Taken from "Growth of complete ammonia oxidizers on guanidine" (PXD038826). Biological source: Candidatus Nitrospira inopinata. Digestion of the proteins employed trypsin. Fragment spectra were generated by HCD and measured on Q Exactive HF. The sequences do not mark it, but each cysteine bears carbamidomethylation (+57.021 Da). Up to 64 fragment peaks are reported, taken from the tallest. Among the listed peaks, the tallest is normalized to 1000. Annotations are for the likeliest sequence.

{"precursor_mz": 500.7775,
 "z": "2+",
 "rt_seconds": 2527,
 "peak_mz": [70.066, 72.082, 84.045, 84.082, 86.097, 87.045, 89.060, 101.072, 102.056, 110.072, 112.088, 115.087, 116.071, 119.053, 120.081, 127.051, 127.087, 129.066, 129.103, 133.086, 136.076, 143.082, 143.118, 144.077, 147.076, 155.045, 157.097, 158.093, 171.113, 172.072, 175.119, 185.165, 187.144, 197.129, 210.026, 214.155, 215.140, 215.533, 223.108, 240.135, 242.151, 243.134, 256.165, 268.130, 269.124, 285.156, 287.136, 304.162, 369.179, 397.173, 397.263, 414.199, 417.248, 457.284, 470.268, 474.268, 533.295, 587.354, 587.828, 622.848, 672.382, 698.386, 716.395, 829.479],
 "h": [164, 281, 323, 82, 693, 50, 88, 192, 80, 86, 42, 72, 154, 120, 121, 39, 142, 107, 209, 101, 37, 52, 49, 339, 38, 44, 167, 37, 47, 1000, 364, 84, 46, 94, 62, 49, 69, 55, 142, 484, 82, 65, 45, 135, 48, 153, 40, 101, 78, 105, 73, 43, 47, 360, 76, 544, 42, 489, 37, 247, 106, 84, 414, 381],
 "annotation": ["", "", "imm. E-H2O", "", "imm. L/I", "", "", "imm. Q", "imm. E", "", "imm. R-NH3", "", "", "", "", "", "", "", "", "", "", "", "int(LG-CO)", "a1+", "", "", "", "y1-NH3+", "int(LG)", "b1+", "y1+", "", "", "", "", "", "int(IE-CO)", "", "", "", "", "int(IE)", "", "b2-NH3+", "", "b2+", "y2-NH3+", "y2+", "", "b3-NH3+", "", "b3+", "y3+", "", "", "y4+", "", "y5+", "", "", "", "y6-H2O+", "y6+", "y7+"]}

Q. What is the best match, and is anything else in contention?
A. {"(+43.01)-QIELGIER": "85%"}

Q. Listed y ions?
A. y1, y2, y3, y4, y5, y6 and y7.

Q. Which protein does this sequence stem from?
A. Fumarate hydratase class II (fumC, A0A0S4KRS4), residues 215 to 222.

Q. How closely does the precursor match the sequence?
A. Against the calculated m/z of 500.7747, the error is +5.5 ppm.

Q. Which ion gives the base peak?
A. The ion at m/z 172.072 is b1+, corresponding to the first residue (Q), charge 1+.